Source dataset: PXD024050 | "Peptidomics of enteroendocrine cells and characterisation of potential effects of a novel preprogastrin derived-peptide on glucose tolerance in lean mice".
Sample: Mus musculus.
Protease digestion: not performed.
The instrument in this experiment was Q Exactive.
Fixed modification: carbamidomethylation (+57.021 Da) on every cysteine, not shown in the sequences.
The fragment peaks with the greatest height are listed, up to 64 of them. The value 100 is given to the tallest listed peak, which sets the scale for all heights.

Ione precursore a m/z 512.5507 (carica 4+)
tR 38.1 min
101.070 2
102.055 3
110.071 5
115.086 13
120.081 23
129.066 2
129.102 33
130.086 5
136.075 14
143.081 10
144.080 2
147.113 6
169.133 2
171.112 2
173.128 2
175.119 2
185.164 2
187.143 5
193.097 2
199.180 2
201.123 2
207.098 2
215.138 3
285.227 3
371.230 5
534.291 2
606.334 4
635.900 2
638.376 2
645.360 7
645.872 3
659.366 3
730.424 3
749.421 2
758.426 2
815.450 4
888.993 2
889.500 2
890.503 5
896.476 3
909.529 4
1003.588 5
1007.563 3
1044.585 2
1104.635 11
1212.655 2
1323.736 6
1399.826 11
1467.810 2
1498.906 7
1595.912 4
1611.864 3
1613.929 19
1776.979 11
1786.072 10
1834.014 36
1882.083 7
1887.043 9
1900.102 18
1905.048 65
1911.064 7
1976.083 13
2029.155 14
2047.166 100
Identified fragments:
* 2047.17 = precursor
* 129.10 = y_1-18
* 120.08 = immonium F
* 1900.10 = y_17
* 1104.64 = y_10
* 1786.07 = y_16
* 1882.08 = y_17-18
* 147.11 = y_1
* 890.50 = y_8
* 130.09 = y_1-17
* 1003.59 = y_9
* 815.45 = b_7
* 1044.59 = b_9
* 101.07 = immonium Q
* 534.29 = y_5
* 758.43 = b_6
Candidates, best first: {"FNIRNIGKTLVTRTQGTK": "99%"}
Chemical formula: C89H155N29O26; Monoisotopic mass: 2046.1698 Da; Error: +1.9 ppm; Bonds covered: 9 of 17; Species: Mus musculus; Measured neutral mass: 2046.174 Da